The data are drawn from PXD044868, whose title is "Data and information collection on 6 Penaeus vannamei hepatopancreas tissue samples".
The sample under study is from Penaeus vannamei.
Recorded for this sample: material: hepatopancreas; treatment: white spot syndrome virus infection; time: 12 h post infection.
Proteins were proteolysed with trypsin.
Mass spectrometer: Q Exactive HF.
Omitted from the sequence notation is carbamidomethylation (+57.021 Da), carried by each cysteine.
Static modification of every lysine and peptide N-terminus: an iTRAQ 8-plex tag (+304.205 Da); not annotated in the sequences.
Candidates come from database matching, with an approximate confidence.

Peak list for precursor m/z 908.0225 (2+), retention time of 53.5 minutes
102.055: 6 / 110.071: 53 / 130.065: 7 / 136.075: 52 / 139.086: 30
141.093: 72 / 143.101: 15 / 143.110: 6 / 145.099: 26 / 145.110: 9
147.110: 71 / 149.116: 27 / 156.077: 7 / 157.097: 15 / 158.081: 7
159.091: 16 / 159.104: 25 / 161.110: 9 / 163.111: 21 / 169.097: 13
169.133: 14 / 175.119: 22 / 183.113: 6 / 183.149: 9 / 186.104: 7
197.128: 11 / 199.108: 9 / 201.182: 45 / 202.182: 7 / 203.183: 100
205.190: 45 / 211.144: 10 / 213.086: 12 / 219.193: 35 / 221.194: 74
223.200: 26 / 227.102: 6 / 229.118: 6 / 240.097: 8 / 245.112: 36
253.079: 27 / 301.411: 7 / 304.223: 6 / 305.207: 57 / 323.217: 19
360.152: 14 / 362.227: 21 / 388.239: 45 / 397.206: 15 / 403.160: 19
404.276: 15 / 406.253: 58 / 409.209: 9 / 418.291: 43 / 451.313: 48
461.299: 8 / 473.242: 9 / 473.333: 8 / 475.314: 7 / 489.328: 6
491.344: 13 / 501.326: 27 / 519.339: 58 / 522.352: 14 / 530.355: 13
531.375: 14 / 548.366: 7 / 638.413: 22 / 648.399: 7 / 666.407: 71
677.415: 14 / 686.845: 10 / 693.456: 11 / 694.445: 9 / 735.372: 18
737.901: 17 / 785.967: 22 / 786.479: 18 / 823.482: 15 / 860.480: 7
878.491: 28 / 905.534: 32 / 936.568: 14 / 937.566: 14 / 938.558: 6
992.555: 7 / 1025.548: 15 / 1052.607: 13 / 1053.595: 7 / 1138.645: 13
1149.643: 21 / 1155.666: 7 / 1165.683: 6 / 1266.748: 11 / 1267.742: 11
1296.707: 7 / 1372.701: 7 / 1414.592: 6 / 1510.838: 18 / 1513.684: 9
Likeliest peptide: TIFPDFLKPE, probability 99%
PTMs: only the fixed ones
Theoretical neutral mass: 1814.0439 Da
Precursor mass error: -7.4 ppm
Share of listed intensity explained: 25%
Backbone bonds with an ion: 8 of 9
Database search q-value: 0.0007
Residues whose order the peaks leave open: P9-E10
Fragment matches: 102.06 [imm. E]; 227.10 [y(2)-18]; 245.11 [y(2)]; 360.15 [int(FPD)]; 406.25 [b(1)]; 491.34 [a(2)]; 501.33 [b(2)-18]; 519.34 [b(2)]; 638.41 [a(3)]; 648.40 [b(3)-18]; 666.41 [b(3)]; 677.42 [y(3)]; 693.46 [int(FLK)]; 785.97 [b(8)^2]; 860.48 [b(5)-18]; 878.49 [b(5)]; 905.53 [int(PDFLK)]; 937.57 [y(5)]; 1025.55 [b(6)]; 1052.61 [y(6)]; 1138.65 [b(7)]; 1149.64 [y(7)]; 1296.71 [y(8)]